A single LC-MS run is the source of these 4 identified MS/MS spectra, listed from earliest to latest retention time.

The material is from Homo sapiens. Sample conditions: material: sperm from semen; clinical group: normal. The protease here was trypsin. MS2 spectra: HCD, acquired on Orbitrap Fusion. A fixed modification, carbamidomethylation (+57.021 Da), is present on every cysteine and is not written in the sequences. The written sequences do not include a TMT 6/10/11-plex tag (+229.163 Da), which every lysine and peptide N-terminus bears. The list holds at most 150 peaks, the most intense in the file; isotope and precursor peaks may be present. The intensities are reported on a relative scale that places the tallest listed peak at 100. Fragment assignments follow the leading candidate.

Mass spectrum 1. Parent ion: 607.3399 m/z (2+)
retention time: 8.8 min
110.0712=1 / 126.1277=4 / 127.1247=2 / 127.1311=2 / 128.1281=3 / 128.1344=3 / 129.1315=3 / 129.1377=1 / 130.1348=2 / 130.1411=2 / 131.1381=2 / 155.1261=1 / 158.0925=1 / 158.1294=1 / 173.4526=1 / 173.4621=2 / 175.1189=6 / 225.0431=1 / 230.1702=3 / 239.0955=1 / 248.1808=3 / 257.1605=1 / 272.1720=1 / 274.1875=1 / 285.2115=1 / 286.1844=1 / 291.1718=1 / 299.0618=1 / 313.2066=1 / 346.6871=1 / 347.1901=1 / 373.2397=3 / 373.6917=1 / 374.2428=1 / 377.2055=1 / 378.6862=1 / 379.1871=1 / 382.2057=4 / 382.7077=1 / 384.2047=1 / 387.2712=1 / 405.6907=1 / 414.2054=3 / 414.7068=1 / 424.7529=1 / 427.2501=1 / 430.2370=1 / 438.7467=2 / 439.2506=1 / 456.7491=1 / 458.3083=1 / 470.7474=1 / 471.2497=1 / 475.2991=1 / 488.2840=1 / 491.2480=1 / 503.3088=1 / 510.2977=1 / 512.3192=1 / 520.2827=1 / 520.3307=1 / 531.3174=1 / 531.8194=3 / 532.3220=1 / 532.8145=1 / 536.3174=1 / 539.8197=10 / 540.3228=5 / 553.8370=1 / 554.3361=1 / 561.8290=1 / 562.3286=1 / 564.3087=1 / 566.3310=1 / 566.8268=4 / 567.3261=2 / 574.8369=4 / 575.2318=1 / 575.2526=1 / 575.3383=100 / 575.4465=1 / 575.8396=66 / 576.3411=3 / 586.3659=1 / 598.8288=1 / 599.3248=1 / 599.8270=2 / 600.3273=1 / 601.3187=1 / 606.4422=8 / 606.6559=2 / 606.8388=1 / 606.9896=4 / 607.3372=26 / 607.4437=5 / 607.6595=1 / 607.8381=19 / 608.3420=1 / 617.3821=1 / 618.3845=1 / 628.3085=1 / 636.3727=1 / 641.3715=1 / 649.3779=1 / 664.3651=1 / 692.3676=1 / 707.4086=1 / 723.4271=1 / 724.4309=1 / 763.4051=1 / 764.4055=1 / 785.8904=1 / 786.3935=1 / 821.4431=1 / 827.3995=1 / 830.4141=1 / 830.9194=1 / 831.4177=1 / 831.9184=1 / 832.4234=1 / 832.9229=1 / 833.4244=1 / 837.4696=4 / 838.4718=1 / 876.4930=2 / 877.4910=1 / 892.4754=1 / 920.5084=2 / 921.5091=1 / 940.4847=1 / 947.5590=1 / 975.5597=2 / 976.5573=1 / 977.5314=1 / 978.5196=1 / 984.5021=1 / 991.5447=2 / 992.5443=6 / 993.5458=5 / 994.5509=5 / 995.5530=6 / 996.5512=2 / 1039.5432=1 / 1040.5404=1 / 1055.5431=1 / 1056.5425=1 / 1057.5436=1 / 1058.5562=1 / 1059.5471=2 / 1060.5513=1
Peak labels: 175.1189 (y1 +R), 274.1875 (y2 +V), 387.2712 (y3 +L), 458.3083 (y4 +A), 586.3659 (y5 +Q), 723.4271 (y6 +H), 837.4696 (y7 +N), 377.2055 (b1 +M(ox)), 491.2480 (b2 +N), 628.3085 (b3 +H), 378.6862 (b4^2 +Q), 827.3995 (b5 +A), 414.2054 (b5^2), 940.4847 (b6 +L), 470.7474 (b6^2), 520.2827 (b7^2 +V), 158.0925 (y1-NH3), 257.1605 (y2-NH3), 427.2501 (b2-CH4SO), 564.3087 (b3-CH4SO), 692.3676 (b4-CH4SO), 763.4051 (b5-CH4SO), 405.6907 (b5-NH3^2), 876.4930 (b6-CH4SO), 975.5597 (b7-CH4SO), 575.3383 (prec-CH4SO^2), 598.8288 (prec-NH3^2), 607.3372 (prec^2), 110.0712 (Imm-H), 230.1702 (whole tag), 126.1277 (reporter), 127.1247 (reporter), 127.1311 (reporter), 128.1281 (reporter), 128.1344 (reporter), 129.1315 (reporter), 129.1377 (reporter), 130.1348 (reporter), 130.1411 (reporter), 131.1381 (reporter), 379.1871 (b4^2 iso1), 414.7068 (b5^2 iso1), 471.2497 (b6^2 iso1), 575.8396 (prec-CH4SO^2 iso1), 576.3411 (prec-CH4SO^2 iso2), 599.3248 (prec-NH3^2 iso1), 607.8381 (prec^2 iso1), 608.3420 (prec^2 iso2), 724.4309 (y6 iso1), 764.4055 (b5-CH4SO iso1), 838.4718 (y7 iso1), 877.4910 (b6-CH4SO iso1), 976.5573 (b7-CH4SO iso1)
Potential peptides:
  M(ox)NHQALVR, probability 0.90
Intensity explained: 67% | Bonds covered: 7 of 7 | Species: Homo sapiens | Order not fixed by the main ion series: none

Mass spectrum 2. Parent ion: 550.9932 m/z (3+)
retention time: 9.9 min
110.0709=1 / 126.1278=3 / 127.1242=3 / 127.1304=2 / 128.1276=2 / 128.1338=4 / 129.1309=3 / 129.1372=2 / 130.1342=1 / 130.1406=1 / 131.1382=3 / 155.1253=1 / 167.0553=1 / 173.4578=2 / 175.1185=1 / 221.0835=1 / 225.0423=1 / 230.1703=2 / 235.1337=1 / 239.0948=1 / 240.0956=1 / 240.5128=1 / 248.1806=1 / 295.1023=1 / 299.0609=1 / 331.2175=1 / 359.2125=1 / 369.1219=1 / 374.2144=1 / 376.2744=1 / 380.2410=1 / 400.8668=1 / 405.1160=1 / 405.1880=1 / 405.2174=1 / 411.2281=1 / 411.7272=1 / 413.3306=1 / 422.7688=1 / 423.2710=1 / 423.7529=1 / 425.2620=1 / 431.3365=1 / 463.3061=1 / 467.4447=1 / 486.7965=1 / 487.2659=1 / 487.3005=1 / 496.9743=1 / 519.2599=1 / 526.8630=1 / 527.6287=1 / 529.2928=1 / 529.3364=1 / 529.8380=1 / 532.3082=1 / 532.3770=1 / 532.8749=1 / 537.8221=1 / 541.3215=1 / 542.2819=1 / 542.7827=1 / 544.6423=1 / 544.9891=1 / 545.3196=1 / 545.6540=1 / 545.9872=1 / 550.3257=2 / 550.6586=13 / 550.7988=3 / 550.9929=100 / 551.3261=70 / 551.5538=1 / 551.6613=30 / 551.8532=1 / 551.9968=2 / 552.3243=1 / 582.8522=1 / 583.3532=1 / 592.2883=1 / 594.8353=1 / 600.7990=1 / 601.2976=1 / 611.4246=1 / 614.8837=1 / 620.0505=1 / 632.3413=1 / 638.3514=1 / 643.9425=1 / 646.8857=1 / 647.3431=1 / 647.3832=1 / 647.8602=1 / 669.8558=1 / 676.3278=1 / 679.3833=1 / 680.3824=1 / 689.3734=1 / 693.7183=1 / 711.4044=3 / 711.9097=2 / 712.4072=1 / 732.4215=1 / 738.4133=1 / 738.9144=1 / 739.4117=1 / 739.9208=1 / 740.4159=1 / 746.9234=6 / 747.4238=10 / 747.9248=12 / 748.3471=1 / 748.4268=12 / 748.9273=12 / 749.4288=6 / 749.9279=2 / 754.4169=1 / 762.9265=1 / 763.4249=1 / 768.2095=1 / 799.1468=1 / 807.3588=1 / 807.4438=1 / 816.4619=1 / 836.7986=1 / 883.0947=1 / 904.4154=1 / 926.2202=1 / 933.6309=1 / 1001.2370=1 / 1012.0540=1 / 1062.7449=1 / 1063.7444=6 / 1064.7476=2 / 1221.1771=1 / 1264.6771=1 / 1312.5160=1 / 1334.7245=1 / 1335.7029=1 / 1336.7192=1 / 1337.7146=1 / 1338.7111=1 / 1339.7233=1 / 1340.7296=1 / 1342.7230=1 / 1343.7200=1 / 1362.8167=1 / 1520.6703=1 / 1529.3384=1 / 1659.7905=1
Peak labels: 376.2744 (y1 +K), 463.3061 (y2 +S), 679.3833 (y4 +ES), 807.4438 (y5 +Q), 582.8522 (y6^2 +K), 646.8857 (y7^2 +Q), 359.2125 (b1 +E), 487.2659 (b2 +Q), 422.7688 (b3^2 +K), 486.7965 (b4^2 +Q), 594.8353 (b6^2 +ES), 638.3514 (b7^2 +S), 331.2175 (a1), 544.9891 (prec-H2O^3), 550.9929 (prec^3), 230.1703 (whole tag), 126.1278 (reporter), 127.1242 (reporter), 127.1304 (reporter), 128.1276 (reporter), 128.1338 (reporter), 129.1309 (reporter), 129.1372 (reporter), 130.1342 (reporter), 130.1406 (reporter), 131.1382 (reporter), 423.2710 (b3^2 iso1), 487.3005 (b4^2 iso1), 545.3196 (prec-H2O^3 iso1), 545.6540 (prec-H2O^3 iso2), 545.9872 (prec-H2O^3 iso3), 551.3261 (prec^3 iso1), 551.6613 (prec^3 iso2), 551.9968 (prec^3 iso3), 647.3832 (y7^2 iso1), 680.3824 (y4 iso1)
Potential peptides:
  EQKQESSK, probability 0.90
Intensity explained: 64% | Bonds covered: 6 of 7 | Species: Homo sapiens | Order not fixed by the main ion series: E5-S6

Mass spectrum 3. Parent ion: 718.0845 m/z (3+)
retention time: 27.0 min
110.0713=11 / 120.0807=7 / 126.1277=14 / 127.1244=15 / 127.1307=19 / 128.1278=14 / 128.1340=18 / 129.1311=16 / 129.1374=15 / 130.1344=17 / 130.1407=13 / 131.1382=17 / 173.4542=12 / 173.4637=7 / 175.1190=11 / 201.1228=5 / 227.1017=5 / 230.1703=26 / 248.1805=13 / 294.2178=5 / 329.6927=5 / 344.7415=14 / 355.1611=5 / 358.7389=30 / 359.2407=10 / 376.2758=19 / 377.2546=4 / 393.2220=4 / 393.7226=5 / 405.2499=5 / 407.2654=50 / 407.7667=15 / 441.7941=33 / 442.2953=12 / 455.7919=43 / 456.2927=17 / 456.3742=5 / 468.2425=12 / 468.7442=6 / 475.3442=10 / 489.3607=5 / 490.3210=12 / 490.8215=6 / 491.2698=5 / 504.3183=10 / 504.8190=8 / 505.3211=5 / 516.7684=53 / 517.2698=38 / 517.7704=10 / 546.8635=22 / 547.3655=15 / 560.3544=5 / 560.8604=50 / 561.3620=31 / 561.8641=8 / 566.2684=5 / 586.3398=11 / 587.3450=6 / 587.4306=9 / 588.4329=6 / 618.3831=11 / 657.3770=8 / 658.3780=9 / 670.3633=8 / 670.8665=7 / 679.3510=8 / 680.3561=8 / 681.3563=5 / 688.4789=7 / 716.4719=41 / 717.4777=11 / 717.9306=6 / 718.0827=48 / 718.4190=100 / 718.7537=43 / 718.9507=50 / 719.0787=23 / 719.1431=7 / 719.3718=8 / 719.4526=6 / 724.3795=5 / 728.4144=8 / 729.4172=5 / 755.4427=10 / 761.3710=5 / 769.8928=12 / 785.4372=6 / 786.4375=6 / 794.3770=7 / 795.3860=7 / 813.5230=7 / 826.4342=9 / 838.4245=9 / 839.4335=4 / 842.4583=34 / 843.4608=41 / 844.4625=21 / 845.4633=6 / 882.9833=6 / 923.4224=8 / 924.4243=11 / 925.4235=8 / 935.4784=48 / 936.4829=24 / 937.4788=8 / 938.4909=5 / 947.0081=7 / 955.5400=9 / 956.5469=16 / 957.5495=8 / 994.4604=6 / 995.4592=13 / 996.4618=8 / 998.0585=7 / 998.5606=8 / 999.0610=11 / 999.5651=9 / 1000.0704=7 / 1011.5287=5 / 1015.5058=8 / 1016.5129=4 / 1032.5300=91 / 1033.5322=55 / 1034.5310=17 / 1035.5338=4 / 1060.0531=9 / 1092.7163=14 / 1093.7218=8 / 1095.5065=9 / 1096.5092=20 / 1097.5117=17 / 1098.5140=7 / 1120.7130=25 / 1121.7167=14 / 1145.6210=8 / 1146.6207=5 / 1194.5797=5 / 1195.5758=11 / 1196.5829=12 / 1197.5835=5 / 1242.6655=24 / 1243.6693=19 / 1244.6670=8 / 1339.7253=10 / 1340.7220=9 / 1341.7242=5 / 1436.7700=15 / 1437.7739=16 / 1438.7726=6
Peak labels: 175.1190 (y1 +R), 724.3795 (y6), 838.4245 (y7 +N), 935.4784 (y8 +P), 468.2425 (y8^2), 1032.5300 (y9 +P), 516.7684 (y9^2), 1145.6210 (y10 +L), 1242.6655 (y11 +P), 1339.7253 (y12 +P), 670.3633 (y12^2), 1436.7700 (y13 +P), 587.4306 (b1 +K), 294.2178 (b1^2), 716.4719 (b2 +E), 358.7389 (b2^2), 813.5230 (b3 +P), 407.2654 (b3^2), 455.7919 (b4^2 +P), 504.3183 (b5^2 +P), 1120.7130 (b6 +L), 560.8604 (b6^2), 1015.5058 (y9-NH3), 688.4789 (a2), 1092.7163 (a6), 718.0827 (prec^3), 227.1017 (int. EP), 405.2499 (int. PPPL), 120.0807 (Imm-F), 230.1703 (whole tag), 126.1277 (reporter), 127.1244 (reporter), 127.1307 (reporter), 128.1278 (reporter), 128.1340 (reporter), 129.1311 (reporter), 129.1374 (reporter), 130.1344 (reporter), 130.1407 (reporter), 131.1382 (reporter), 359.2407 (b2^2 iso1), 407.7667 (b3^2 iso1), 456.2927 (b4^2 iso1), 468.7442 (y8^2 iso1), 504.8190 (b5^2 iso1), 505.3211 (b5^2 iso2), 517.2698 (y9^2 iso1), 517.7704 (y9^2 iso2), 561.3620 (b6^2 iso1), 561.8641 (b6^2 iso2), 588.4329 (b1 iso1), 670.8665 (y12^2 iso1), 717.4777 (b2 iso1), 718.4190 (prec^3 iso1), 718.7537 (prec^3 iso2), 839.4335 (y7 iso1), 936.4829 (y8 iso1), 937.4788 (y8 iso2), 1016.5129 (y9-NH3 iso1), 1033.5322 (y9 iso1), 1034.5310 (y9 iso2), 1035.5338 (y9 iso3), 1093.7218 (a6 iso1), 1121.7167 (b6 iso1), 1146.6207 (y10 iso1), 1243.6693 (y11 iso1), 1244.6670 (y11 iso2), 1340.7220 (y12 iso1), 1341.7242 (y12 iso2), 1437.7739 (y13 iso1), 1438.7726 (y13 iso2)
Potential peptides:
  KEPPPLPPNMTFGIR, probability 0.99
Intensity explained: 62% | Bonds covered: 10 of 14 | Species: Homo sapiens | Order not fixed by the main ion series: M10-I14
Looks chimeric with: DIQAAGGIVTAEDLNNYR [z=3] - 566.2684 (y4), 586.3398 (b3), 657.3770 (b4), 679.3510 (y5), 728.4144 (b5), 785.4372 (b6), 794.3770 (y6), 842.4583 (b7), 923.4224 (y7), 955.5400 (b8), 994.4604 (y8), 1095.5065 (y9), 1194.5797 (y10)

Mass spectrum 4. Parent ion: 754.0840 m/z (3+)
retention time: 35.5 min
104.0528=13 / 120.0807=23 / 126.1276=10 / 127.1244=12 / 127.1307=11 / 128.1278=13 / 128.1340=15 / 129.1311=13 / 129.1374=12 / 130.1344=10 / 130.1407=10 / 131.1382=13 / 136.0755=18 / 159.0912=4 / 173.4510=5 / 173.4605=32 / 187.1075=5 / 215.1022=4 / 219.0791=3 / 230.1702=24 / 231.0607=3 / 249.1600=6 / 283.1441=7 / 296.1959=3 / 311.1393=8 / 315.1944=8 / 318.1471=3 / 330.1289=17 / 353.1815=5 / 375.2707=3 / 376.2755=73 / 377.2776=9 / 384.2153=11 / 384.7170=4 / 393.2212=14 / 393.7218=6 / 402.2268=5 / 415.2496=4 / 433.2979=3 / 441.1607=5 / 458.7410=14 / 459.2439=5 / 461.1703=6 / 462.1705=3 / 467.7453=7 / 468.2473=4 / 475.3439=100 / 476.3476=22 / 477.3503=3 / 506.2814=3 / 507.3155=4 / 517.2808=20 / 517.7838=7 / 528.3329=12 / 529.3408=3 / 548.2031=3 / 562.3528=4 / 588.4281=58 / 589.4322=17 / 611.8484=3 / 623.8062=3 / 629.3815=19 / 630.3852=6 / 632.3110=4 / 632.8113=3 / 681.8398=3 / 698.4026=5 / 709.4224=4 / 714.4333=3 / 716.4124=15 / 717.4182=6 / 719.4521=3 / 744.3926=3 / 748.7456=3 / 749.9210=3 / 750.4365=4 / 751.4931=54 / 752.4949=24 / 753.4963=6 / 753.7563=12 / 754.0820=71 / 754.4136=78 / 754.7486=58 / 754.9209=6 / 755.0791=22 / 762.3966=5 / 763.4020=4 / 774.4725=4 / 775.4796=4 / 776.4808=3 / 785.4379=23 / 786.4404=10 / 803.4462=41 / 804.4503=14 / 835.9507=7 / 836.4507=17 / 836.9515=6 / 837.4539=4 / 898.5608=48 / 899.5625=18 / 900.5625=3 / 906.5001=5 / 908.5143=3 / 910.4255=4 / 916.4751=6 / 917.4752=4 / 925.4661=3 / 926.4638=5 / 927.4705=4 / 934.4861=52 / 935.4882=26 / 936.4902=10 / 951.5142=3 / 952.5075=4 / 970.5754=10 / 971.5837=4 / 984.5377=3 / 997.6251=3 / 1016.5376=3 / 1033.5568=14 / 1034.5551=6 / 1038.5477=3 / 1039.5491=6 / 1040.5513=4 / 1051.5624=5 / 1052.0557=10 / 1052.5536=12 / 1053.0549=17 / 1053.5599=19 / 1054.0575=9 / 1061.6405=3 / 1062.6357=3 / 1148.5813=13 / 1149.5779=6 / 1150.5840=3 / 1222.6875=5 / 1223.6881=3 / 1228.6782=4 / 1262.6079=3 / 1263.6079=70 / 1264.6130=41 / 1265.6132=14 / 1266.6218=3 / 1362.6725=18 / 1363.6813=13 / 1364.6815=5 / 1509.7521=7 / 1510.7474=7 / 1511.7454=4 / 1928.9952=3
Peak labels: 376.2755 (y1 +K), 475.3439 (y2 +V), 588.4281 (y3 +I), 751.4931 (y4 +Y), 898.5608 (y5 +F), 997.6251 (y6 +V), 415.2496 (b2 +GQ), 528.3329 (b3 +L), 629.3815 (b4 +T), 716.4124 (b5 +S), 803.4462 (b6 +S), 934.4861 (b7 +M), 1033.5568 (b8 +V), 1148.5813 (b9 +D), 1263.6079 (b10 +D), 1362.6725 (b11 +V), 1509.7521 (b12 +F), 698.4026 (b5-H2O), 785.4379 (b6-H2O), 916.4751 (b7-H2O), 754.0820 (prec^3), 187.1075 (int. VD-CO), 215.1022 (int. VD), 219.0791 (int. SM), 231.0607 (int. DD), 283.1441 (int. FY-CO), 311.1393 (int. FY), 318.1471 (int. SMV), 330.1289 (int. VDD), 461.1703 (int. MVDD), 104.0528 (Imm-M), 120.0807 (Imm-F), 136.0755 (Imm-Y), 230.1702 (whole tag), 126.1276 (reporter), 127.1244 (reporter), 127.1307 (reporter), 128.1278 (reporter), 128.1340 (reporter), 129.1311 (reporter), 129.1374 (reporter), 130.1344 (reporter), 130.1407 (reporter), 131.1382 (reporter), 377.2776 (y1 iso1), 462.1705 (int. MVDD iso1), 476.3476 (y2 iso1), 477.3503 (y2 iso2), 529.3408 (b3 iso1), 589.4322 (y3 iso1), 630.3852 (b4 iso1), 717.4182 (b5 iso1), 752.4949 (y4 iso1), 753.4963 (y4 iso2), 754.4136 (prec^3 iso1), 754.7486 (prec^3 iso2), 755.0791 (prec^3 iso3), 786.4404 (b6-H2O iso1), 804.4503 (b6 iso1), 899.5625 (y5 iso1), 900.5625 (y5 iso2), 917.4752 (b7-H2O iso1), 935.4882 (b7 iso1), 936.4902 (b7 iso2), 1034.5551 (b8 iso1), 1149.5779 (b9 iso1), 1150.5840 (b9 iso2), 1264.6130 (b10 iso1), 1265.6132 (b10 iso2), 1266.6218 (b10 iso3), 1363.6813 (b11 iso1), 1364.6815 (b11 iso2), 1510.7474 (b12 iso1), 1511.7454 (b12 iso2)
Potential peptides:
  GQLTSSMVDDVFYIVK, probability 0.99
Intensity explained: 76% | Bonds covered: 14 of 15 | Species: Homo sapiens | Order not fixed by the main ion series: G1-Q2